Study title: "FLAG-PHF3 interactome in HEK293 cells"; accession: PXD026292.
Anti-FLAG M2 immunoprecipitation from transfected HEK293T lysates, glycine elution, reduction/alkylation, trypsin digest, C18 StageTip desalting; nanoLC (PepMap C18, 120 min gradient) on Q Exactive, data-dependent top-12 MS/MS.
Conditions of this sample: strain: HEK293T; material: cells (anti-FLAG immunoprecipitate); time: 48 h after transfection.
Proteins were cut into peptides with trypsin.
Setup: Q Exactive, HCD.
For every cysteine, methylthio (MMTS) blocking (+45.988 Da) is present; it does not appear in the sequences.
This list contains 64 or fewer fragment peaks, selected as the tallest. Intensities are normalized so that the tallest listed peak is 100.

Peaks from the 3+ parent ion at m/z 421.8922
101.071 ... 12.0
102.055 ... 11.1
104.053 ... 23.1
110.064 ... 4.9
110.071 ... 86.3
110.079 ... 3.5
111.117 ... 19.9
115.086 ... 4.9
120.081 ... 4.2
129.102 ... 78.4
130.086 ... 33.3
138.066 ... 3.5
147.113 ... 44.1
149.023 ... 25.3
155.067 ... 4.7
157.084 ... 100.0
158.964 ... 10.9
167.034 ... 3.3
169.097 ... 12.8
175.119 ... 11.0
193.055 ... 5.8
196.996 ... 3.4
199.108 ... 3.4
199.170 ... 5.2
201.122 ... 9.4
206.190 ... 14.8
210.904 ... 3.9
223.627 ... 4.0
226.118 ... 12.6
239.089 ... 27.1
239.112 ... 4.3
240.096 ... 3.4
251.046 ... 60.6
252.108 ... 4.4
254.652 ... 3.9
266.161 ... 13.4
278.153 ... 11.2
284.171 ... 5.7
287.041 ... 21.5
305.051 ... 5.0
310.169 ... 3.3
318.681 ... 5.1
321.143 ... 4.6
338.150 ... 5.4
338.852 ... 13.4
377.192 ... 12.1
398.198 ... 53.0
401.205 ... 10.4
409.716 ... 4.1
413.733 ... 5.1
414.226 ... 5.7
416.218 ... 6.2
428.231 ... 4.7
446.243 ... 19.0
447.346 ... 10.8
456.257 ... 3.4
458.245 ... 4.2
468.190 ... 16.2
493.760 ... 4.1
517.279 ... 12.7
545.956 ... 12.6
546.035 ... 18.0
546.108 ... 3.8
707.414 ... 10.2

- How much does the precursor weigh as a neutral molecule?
  1262.655 Da; that is (m/z − 1.00728) times 3.

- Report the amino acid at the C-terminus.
  Lysine, i.e. K.

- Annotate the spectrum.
  imm Q (101.071); imm M (104.053); imm H (110.071); y1-H2O (129.102); y1-NH3 (130.086); y1 (147.113); y4(2+) (223.627); b2 (266.161); y2 (278.153); b5(2+) (310.169); b7-NH3(2+) (401.205); b7(2+) (409.716); precursor-NH3(3+) (416.218); y4-H2O (428.231); y4 (446.243); b8(2+) (458.245); b9(2+) (493.760); y5 (517.279)

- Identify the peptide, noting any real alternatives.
  HKPQQQAPAMK, 0.99

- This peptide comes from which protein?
  PHD finger protein 3 (PHF3, Q92576), residues 628 to 638.

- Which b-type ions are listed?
  b2, b5, b7, b8 and b9.